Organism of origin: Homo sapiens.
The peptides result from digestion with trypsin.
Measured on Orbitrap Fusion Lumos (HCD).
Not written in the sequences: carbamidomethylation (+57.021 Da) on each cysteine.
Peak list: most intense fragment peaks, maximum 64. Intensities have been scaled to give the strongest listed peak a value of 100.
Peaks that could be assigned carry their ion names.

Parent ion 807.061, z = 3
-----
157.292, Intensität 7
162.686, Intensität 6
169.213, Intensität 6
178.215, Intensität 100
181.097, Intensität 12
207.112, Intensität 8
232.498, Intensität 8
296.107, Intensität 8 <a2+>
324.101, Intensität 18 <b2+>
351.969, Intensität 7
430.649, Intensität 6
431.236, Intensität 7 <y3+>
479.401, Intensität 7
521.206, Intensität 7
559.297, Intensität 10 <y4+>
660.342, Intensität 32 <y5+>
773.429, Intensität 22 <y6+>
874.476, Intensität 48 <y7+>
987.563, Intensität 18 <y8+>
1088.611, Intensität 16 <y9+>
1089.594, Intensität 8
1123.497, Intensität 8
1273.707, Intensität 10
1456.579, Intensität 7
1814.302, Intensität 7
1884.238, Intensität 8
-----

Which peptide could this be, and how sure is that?
YCTTYQSK(gg)GQTLTLTQQQR, firm

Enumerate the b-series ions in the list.
b2.

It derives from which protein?
Calcium-transporting ATPase type 2C member 1 (ATP2C1, P98194), residues 489 to 507.

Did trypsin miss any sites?
Zero missed sites.